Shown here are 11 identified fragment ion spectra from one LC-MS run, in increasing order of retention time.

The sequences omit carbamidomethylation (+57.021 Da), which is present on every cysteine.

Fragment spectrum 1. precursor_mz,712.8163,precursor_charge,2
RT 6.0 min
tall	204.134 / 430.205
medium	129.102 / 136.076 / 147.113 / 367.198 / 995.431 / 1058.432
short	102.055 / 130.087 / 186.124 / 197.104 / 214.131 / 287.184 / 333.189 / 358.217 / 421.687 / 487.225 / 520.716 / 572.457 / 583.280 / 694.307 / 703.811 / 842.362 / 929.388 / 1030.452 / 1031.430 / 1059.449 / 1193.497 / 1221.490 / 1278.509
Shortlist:
1) GRTDGPEESEYGK | 99%
Matched intensity: 93% | Residues whose order the peaks leave open: G1-R2, T3-D4, P6-E8
Fragment matches: 147.113: y1, 204.134: y2, 367.198: y3, 583.280: y5, 995.431: y9, 214.131: b2, 430.205: b4, 487.225: b5, 842.362: b8, 421.687: b8^2, 929.388: b9, 1058.432: b10, 1221.490: b11, 1278.509: b12, 129.102: y1-H2O, 130.087: y1-NH3, 186.124: y2-H2O, 694.307: y6-H2O, 1193.497: y11-H2O, 197.104: b2-NH3, 520.716: b10-H2O^2, 287.184: a3, 703.811: p-H2O^2, 102.055: imm. E, 136.076: imm. Y

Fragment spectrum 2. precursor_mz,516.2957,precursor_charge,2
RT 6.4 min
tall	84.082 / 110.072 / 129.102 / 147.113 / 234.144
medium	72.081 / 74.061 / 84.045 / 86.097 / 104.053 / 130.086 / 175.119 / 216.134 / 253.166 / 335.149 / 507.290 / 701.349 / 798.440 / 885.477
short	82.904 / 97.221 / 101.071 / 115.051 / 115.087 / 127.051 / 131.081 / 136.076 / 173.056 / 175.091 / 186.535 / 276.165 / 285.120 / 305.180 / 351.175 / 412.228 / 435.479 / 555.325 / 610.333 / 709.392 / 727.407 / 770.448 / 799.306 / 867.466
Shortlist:
1) LRGVEATASK | 90%
Matched intensity: 62% | Residues whose order the peaks leave open: L1-E5, A6-T7
Fragment matches: 147.113: y1, 234.144: y2, 305.180: y3, 555.325: b5, 727.407: b7, 798.440: b8, 885.477: b9, 129.102: y1-H2O, 130.086: y1-NH3, 216.134: y2-H2O, 253.166: b2-NH3, 709.392: b7-H2O, 867.466: b9-H2O, 770.448: a8, 507.290: p-H2O^2, 72.081: imm. V, 74.061: imm. T, 84.045: imm. E-H2O, 84.082: imm. K-NH3, 86.097: imm. L/I

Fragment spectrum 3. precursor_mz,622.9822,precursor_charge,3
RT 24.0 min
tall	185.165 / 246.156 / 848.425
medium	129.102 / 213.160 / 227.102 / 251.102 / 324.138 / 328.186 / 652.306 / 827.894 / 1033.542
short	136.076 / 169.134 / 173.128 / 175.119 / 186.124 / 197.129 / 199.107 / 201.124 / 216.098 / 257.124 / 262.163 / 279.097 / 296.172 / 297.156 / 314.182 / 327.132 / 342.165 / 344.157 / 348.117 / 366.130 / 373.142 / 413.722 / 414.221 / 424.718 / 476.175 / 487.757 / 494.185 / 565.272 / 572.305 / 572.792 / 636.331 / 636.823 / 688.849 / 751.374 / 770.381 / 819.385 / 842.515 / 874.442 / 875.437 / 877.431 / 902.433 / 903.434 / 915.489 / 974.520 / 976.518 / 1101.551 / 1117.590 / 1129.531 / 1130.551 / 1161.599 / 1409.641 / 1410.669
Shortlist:
1) LVDYSQQGKPVSGFDAR | 99%
Matched intensity: 77% | Residues whose order the peaks leave open: S5-Q6, G13-D15
Fragment matches: 175.119: y1, 246.156: y2, 565.272: y5, 652.306: y6, 751.374: y7, 848.425: y8, 424.718: y8^2, 976.518: y9, 1033.542: y10, 1161.599: y11, 688.849: y13^2, 770.381: y14^2, 827.894: y15^2, 877.431: y16^2, 213.160: b2, 328.186: b3, 344.157: y3-NH3, 572.792: y11-NH3^2, 636.331: y12-H2O^2, 636.823: y12-NH3^2, 819.385: y15-NH3^2, 185.165: a2, 169.134: int PV-CO, 186.124: int GK, 197.129: int PV, 216.098: int SQ, 251.102: int YS, 257.124: int QQ, 279.097: int DY, 314.182: int QGK, 348.117: int DYS-H2O, 366.130: int DYS, 494.185: int DYSQ, 136.076: imm. Y

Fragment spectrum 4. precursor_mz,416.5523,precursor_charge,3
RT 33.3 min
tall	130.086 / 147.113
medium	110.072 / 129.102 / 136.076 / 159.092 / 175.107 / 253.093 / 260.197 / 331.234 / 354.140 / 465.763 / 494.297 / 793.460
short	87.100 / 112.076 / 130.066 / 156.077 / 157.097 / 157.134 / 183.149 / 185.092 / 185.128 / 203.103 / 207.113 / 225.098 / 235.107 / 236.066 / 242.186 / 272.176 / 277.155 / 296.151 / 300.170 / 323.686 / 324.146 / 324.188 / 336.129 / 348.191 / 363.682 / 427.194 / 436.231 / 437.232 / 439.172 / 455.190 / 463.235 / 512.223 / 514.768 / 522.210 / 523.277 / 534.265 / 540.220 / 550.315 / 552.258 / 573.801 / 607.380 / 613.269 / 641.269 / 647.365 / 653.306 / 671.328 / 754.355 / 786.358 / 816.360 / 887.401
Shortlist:
1) TTDHWIYAIK | 99%
Matched intensity: 84% | Residues whose order the peaks leave open: none
Fragment matches: 147.113: y1, 260.197: y2, 331.234: y3, 494.297: y4, 607.380: y5, 793.460: y6, 465.763: y7^2, 523.277: y8^2, 573.801: y9^2, 203.103: b2, 455.190: b4, 641.269: b5, 754.355: b6, 129.102: y1-H2O, 130.086: y1-NH3, 242.186: y2-H2O, 514.768: y8-NH3^2, 185.092: b2-H2O, 175.107: a2, 427.194: a4, 613.269: a5, 157.134: int AI-CO, 185.128: int AI, 207.113: int YA-CO, 225.098: int DH-CO, 235.107: int YA, 253.093: int DH, 272.176: int WI-CO, 277.155: int IY, 296.151: int HW-CO, 300.170: int WI, 324.146: int HW, 336.129: int TDH-H2O, 348.191: int IYA, 354.140: int TDH, 437.232: int HWI, 439.172: int DHW, 463.235: int WIY, 540.220: int TDHW, 552.258: int DHWI, 110.072: imm. H, 136.076: imm. Y, 159.092: imm. W

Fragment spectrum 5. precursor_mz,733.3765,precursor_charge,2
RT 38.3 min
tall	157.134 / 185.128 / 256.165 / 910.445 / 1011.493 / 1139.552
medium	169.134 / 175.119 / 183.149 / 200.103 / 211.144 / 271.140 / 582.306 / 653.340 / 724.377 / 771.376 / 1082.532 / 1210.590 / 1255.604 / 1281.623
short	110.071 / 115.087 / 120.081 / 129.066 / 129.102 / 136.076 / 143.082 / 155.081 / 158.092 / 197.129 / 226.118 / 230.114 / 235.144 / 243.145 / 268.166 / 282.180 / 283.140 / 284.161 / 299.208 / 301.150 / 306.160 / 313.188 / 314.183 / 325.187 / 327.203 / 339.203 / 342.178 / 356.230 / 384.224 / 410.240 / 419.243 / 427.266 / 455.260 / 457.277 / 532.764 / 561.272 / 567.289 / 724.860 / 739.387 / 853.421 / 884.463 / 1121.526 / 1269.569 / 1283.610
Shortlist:
1) ALAAGATGEAAYLMR | 99%
Matched intensity: 74% | Residues whose order the peaks leave open: A1-L2
Fragment matches: 175.119: y1, 306.160: y2, 419.243: y3, 582.306: y4, 653.340: y5, 724.377: y6, 853.421: y7, 910.445: y8, 1011.493: y9, 1082.532: y10, 1139.552: y11, 1210.590: y12, 1281.623: y13, 185.128: b2, 256.165: b3, 327.203: b4, 384.224: b5, 455.260: b6, 158.092: y1-NH3, 532.764: y10-H2O^2, 561.272: y11-H2O^2, 157.134: a2, 299.208: a4, 356.230: a5, 427.266: a6, 724.860: p-NH3^2, 115.087: int AA-CO, 129.066: int AG, 143.082: int AA, 200.103: int AAG, 230.114: int GAT, 271.140: int AAGA, 301.150: int AGAT, 313.188: int LAAG, 136.076: imm. Y
Likely also present: PINQELGFYATGR/2 at m/z 733.37, with 211.144: b2, 325.187: b3, 567.289: y5, 771.376: y7, 884.463: y8, 1255.604: y11

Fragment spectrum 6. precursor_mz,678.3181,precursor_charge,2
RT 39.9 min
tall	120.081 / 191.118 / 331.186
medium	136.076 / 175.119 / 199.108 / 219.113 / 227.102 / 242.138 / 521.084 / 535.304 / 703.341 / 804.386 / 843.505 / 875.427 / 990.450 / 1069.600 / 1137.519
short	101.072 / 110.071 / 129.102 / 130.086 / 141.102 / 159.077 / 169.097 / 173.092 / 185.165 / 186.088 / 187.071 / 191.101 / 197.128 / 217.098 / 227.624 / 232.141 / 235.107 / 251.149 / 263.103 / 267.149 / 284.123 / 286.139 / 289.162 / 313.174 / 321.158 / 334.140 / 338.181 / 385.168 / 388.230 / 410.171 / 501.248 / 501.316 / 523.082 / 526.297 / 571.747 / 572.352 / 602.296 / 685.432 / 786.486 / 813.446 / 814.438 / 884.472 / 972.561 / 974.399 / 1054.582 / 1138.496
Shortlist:
1) AFFDATTTYYR | 99%
Matched intensity: 46% | Residues whose order the peaks leave open: A1-F2
Fragment matches: 175.119: y1, 338.181: y2, 501.248: y3, 602.296: y4, 703.341: y5, 804.386: y6, 875.427: y7, 990.450: y8, 1137.519: y9, 219.113: b2, 321.158: y2-NH3, 191.118: a2, 173.092: int AT, 235.107: int FD-CO, 263.103: int FD, 334.140: int FDA, 410.171: int FFD, 120.081: imm. F, 136.076: imm. Y
Likely also present: ADVPEGTLALVGGR/2 at m/z 677.87, with 187.071: b2, 232.141: y2, 286.139: b3, 289.162: y3, 388.230: y4, 501.316: y5, 572.352: y6, 685.432: y7, 786.486: y8, 843.505: y9, 1069.600: y11

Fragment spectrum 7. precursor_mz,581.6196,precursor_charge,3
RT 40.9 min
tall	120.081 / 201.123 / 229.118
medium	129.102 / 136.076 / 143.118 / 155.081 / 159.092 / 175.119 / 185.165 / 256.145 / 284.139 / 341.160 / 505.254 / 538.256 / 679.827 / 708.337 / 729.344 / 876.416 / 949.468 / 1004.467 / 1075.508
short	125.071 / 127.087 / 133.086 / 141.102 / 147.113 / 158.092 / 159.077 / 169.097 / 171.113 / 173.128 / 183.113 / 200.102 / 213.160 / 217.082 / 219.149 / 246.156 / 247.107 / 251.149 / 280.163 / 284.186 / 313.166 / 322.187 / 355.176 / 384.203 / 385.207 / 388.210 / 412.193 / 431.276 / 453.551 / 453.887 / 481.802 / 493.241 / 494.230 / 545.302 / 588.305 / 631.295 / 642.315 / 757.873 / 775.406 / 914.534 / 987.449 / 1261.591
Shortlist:
1) VEVGPWAQFSHAQMR | 99%
Matched intensity: 70% | Residues whose order the peaks leave open: V1-E2, A12-M14
Fragment matches: 175.119: y1, 505.254: y4, 642.315: y5, 729.344: y6, 876.416: y7, 1004.467: y8, 1075.508: y9, 538.256: y9^2, 1261.591: y10, 631.295: y10^2, 679.827: y11^2, 708.337: y12^2, 757.873: y13^2, 229.118: b2, 385.207: b4, 158.092: y1-NH3, 987.449: y8-NH3, 494.230: y8-NH3^2, 201.123: a2, 127.087: int GP-CO, 155.081: int GP, 200.102: int AQ, 256.145: int PW-CO, 284.139: int PW, 341.160: int GPW, 355.176: int PWA, 120.081: imm. F, 159.092: imm. W

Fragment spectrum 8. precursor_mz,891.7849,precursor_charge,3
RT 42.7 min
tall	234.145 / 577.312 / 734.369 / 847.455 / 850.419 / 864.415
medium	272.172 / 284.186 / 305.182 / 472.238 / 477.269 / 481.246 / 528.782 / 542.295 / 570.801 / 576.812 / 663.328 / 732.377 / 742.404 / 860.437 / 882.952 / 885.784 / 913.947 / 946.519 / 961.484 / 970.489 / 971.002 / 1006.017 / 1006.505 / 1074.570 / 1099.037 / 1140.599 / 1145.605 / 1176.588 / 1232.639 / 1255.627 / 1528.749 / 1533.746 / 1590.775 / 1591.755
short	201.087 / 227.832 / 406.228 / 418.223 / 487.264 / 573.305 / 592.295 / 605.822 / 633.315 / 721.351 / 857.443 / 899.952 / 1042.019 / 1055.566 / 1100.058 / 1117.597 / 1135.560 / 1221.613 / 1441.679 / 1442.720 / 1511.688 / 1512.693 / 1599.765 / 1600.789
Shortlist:
1) RQFGSGVQTLASWDGHVLAADATASK | 99%
Matched intensity: 70% | Residues whose order the peaks leave open: R1-G6, S25-K26
Fragment matches: 234.145: y2, 305.182: y3, 406.228: y4, 477.269: y5, 592.295: y6, 663.328: y7, 734.369: y8, 847.455: y9, 946.519: y10, 542.295: y11^2, 1140.599: y12, 570.801: y12^2, 1255.627: y13, 721.351: y14^2, 1528.749: y15, 1599.765: y16, 633.315: b6, 732.377: b7, 860.437: b8, 961.484: b9, 481.246: b9^2, 1074.570: b10, 1145.605: b11, 573.305: b11^2, 1232.639: b12, 1533.746: b14, 1590.775: b15, 864.415: b16^2, 913.947: b17^2, 970.489: b18^2, 1006.017: b19^2, 1099.037: b21^2, 1511.688: y15-NH3, 472.238: b4-NH3, 528.782: b10-H2O^2, 1176.588: b23-NH3^2, 885.784: p-H2O^3, 1512.693: y15-NH3 iso1

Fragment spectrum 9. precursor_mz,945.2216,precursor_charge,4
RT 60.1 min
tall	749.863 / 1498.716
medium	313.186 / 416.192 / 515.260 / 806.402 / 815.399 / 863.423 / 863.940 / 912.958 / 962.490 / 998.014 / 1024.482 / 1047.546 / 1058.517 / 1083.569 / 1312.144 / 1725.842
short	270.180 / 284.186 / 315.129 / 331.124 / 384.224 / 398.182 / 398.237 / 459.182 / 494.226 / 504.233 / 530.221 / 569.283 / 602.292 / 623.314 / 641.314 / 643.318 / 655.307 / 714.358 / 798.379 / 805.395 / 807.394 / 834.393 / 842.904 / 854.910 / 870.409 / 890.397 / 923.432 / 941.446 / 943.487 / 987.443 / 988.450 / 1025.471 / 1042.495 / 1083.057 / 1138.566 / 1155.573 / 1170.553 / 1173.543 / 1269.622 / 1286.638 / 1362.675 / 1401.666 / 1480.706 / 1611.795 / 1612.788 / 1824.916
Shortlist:
1) WTQVSGPNATISGADQAVAVVNLPDLDDKTASFSFR | 99%
Matched intensity: 77% | Residues whose order the peaks leave open: W1-Q3, G6-N8, S12-Q16, S32-R36
Fragment matches: 643.318: y5, 714.358: y6, 815.399: y7, 943.487: y8, 1058.517: y9, 1173.543: y10, 1286.638: y11, 1401.666: y12, 1498.716: y13, 749.863: y13^2, 1611.795: y14, 806.402: y14^2, 1725.842: y15, 863.423: y15^2, 1824.916: y16, 912.958: y16^2, 962.490: y17^2, 998.014: y18^2, 1047.546: y19^2, 1083.057: y20^2, 1312.144: y25^2, 416.192: b3, 515.260: b4, 602.292: b5, 870.409: b8, 941.446: b9, 1042.495: b10, 1155.573: b11, 798.379: y7-NH3, 1269.622: y11-NH3, 1480.706: y13-H2O, 854.910: y15-NH3^2, 398.182: b3-H2O, 923.432: b9-H2O, 1024.482: b10-H2O, 1025.471: b10-NH3, 270.180: int VAV, 313.186: int VVN, 315.129: int ADQ, 331.124: int SGAD, 384.224: int AVVN, 1612.788: y14 iso1

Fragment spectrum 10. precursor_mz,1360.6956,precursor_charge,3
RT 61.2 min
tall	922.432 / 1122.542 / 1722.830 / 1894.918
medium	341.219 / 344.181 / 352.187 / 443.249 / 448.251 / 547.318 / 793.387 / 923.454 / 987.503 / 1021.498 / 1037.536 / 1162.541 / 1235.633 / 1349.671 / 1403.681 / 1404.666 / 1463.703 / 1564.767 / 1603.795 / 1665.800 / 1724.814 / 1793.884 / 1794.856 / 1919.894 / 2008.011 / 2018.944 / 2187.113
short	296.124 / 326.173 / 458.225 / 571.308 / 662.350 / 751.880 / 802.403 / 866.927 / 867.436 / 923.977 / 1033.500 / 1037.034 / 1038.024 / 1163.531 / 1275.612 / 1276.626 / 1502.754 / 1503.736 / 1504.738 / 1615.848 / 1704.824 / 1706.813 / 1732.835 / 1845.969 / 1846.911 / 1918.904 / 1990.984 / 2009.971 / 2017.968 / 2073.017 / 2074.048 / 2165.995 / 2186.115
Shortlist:
1) LTEVQPNAASHQDLVELQVITAGTTNNITVEMDVTTAR | 99%
Matched intensity: 71% | Residues whose order the peaks leave open: L1-E3, P6-Q12, D13-L14, T35-R38
Fragment matches: 448.251: y4, 547.318: y5, 662.350: y6, 793.387: y7, 922.432: y8, 1021.498: y9, 1122.542: y10, 1235.633: y11, 1349.671: y12, 1463.703: y13, 1564.767: y14, 1665.800: y15, 1722.830: y16, 1793.884: y17, 1894.918: y18, 2008.011: y19, 344.181: b3, 443.249: b4, 571.308: b5, 1276.626: b12, 1504.738: b14, 1603.795: b15, 802.403: b15^2, 1732.835: b16, 866.927: b16^2, 923.454: b17^2, 987.503: b18^2, 1037.034: b19^2, 2186.115: b20, 1704.824: y16-H2O, 1990.984: y19-NH3, 326.173: b3-H2O, 341.219: int LQV, 458.225: int TEVQ, 867.436: b16^2 iso1, 1037.536: b19^2 iso1, 2187.113: b20 iso1

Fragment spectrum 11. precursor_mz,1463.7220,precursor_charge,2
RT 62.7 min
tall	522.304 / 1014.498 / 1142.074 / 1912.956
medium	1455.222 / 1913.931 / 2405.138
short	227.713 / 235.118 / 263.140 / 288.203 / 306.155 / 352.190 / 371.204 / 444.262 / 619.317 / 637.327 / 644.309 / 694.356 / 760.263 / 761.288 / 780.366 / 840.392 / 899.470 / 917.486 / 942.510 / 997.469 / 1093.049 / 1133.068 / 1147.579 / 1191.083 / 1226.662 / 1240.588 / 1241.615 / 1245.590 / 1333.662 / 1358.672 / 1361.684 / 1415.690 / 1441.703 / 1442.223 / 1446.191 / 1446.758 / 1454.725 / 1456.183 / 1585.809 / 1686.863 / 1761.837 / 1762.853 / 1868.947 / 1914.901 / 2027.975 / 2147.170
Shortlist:
1) FGGPIGDVRDPETGLGIGTMVYGDFSIR | 90%
Matched intensity: 74% | Residues whose order the peaks leave open: F1-G2, G3-D7, V8-R9, P11-E12, G14-L15, G18-Y22, F25-S26, I27-R28
Fragment matches: 288.203: y2, 522.304: y4, 637.327: y5, 694.356: y6, 1245.590: y11, 1358.672: y12, 1415.690: y13, 1585.809: y15, 1686.863: y16, 1912.956: y18, 2027.975: y19, 1142.074: y21^2, 1361.684: y26^2, 644.309: b7, 899.470: b9, 1014.498: b10, 1240.588: b12, 2405.138: b24, 619.317: y5-H2O, 840.392: y7-NH3, 1133.068: y21-H2O^2, 1191.083: y22-NH3^2, 997.469: b10-NH3, 1454.725: p-H2O^2, 1455.222: p-NH3^2, 263.140: int VY, 371.204: int DVR

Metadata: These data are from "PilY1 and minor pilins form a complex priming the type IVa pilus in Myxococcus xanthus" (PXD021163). This sample is of Myxococcus xanthus DK 1622 origin. Recorded for this sample: strain: DK1622 derivative. Digestion: trypsin. The mass spectrometer was Q Exactive.